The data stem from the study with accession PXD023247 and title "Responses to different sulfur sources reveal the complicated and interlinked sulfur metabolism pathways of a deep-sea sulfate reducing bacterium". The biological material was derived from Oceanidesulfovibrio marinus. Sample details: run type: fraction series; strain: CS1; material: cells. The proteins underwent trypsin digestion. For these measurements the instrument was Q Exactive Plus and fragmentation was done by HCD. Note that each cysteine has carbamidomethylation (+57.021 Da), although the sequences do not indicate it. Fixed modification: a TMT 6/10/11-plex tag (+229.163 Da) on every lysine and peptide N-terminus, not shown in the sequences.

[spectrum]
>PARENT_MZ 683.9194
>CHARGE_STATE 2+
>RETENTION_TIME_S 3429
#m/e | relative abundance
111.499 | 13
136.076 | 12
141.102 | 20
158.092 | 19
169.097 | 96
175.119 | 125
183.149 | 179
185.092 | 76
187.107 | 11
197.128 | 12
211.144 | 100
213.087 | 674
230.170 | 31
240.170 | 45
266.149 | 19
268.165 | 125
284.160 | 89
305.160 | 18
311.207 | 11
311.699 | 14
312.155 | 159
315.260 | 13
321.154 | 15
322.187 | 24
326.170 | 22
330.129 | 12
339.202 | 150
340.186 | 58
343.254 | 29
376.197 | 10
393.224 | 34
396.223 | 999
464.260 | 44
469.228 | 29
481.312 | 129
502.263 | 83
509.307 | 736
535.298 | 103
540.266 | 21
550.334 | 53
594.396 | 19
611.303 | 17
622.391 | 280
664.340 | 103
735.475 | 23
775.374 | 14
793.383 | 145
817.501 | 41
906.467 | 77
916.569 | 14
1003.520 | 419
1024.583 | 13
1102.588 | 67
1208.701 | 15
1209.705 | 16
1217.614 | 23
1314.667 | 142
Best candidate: LFLVDVLYR (fair, 70%); alternatively ITKPMYR (speculative, 20%)
Measured neutral mass: 1365.824 Da
Fragment matches, assuming the first:
* 136.08 = immonium Y
* 158.09 = y1-NH3
* 175.12 = y1
* 230.17 = cleaved tag
* 315.26 = a1
* 321.15 = y2-NH3
* 343.25 = b1
* 550.33 = y4
* 817.50 = b5
* 916.57 = b6
* 1024.58 = y8